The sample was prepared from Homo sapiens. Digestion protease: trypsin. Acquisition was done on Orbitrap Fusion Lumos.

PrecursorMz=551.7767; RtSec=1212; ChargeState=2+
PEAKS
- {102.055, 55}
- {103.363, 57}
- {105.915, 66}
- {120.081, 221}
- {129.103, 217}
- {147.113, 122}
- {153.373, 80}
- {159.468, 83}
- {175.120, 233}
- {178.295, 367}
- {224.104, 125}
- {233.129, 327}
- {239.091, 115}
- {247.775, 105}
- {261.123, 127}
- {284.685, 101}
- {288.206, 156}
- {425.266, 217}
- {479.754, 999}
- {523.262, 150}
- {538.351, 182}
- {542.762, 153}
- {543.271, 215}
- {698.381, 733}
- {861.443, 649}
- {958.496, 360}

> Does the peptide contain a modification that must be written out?
Yes. Reportable: carbamidomethylation on C5.

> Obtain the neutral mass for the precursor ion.
From (m/z − 1.00728) × 2 we get 1101.539 Da.

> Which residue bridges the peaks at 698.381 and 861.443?
The gap amounts to 163.062; the matching residue is tyrosine (Y) at residue mass 163.063.

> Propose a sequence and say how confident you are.
GSPYC(cam)LHLR [firm]

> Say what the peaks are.
175.12 -> y1, 224.10 -> b3-H2O, 233.13 -> internal PY-CO, 261.12 -> internal PY, 288.21 -> y2, 425.27 -> y3, 479.75 -> y7++, 523.26 -> y8++, 538.35 -> y4, 543.27 -> parent-NH3++, 698.38 -> y5, 861.44 -> y6, 958.50 -> y7

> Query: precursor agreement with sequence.
Calc. m/z 551.7768, error -0.1 ppm.

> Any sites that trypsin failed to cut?
Count: 0.